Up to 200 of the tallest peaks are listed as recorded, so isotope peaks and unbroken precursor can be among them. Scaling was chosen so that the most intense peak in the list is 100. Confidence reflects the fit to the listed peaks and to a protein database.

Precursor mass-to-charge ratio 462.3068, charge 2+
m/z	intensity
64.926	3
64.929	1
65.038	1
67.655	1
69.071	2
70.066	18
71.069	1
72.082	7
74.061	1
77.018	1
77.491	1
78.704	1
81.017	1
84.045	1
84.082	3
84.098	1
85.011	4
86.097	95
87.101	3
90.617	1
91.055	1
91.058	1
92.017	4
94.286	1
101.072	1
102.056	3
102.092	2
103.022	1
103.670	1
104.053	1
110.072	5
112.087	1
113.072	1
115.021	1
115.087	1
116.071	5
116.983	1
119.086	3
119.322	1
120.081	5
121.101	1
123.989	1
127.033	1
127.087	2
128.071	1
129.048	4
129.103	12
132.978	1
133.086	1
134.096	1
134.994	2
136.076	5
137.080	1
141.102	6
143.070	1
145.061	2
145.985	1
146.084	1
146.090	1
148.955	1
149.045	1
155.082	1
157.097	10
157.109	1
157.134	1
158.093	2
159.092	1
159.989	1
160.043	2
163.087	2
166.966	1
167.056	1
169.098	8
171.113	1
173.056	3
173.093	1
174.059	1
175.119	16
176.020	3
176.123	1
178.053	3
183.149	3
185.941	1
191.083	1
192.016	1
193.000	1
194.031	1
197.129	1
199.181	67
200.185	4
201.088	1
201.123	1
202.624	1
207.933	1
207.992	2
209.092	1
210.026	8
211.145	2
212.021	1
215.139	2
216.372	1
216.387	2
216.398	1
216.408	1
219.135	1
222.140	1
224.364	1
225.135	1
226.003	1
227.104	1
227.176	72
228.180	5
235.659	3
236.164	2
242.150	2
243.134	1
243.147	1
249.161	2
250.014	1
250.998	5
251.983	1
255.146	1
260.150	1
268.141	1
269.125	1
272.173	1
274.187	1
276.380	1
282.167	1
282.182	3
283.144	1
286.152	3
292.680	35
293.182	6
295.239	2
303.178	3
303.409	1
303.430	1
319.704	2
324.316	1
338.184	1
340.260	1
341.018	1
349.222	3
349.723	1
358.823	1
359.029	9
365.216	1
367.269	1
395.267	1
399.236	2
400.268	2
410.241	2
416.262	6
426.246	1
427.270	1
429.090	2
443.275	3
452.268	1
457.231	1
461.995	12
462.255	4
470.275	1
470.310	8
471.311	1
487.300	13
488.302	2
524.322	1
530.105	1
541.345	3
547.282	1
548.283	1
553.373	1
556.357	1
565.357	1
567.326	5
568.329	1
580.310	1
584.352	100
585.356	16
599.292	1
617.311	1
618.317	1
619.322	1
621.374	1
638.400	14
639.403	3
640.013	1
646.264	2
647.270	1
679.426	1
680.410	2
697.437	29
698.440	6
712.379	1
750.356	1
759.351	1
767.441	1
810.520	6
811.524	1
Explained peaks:
* 584.352 = y5+
* 86.097 = L/I immonium
* 227.176 = b2+
* 199.181 = a2+
* 292.680 = y5++
* 697.437 = y6+
* 70.066 = P immonium
* 175.119 = y1+
* 585.356 = y5+ 13C
* 487.300 = y4+
* 169.098 = int. PA
* 698.440 = y6+ 13C
* 293.182 = y5++ 13C
* 416.262 = y3+
* 810.520 = y7+
* 141.102 = int. PA-CO
* 567.326 = y5-NH3+
* 228.180 = b2+ 13C
* 200.185 = a2+ 13C
* 286.152 = y2-NH3+
* 87.101 = L/I immonium 13C
* 349.222 = y6++
* 282.182 = int. LPA
* 303.178 = y2+
* 183.149 = int. LP-CO
* 158.093 = y1-NH3+
* 242.150 = int. IQ
* 680.410 = y6-NH3+
* 399.236 = y3-NH3+
* 488.302 = y4+ 13C
* 211.145 = int. LP
* 410.241 = int. PAIQ
* 112.087 = R-NH3 immonium
* 84.045 = Q-NH3 immonium
* 568.329 = y5-NH3+ 13C
* 811.524 = y7+ 13C
* 349.723 = y6++ 13C
* 395.267 = int. LLPA
* 101.072 = Q immonium
* 340.260 = b3+
* 470.275 = y4-NH3+
* 176.123 = y1+ 13C
* 157.109 = y1-H2O+
* 71.069 = P immonium 13C
Putative peptide: ILLPAIQR
Match probability: 0.99
Close rivals: nothing close
Modified residues: none; Elemental formula: C43H78N12O10; Mass error: +2.9 ppm; Matched intensity: 67%; Bond coverage: 7 of 7; From protein: Hemerythrin-like domain-containing protein (NITINOP_0167, A0A0S4KLA6); Taxon: Candidatus Nitrospira

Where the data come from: Organism of origin: Candidatus Nitrospira inopinata. The peptides result from digestion with trypsin. MS instrument: Q Exactive HF | fragmentation: HCD.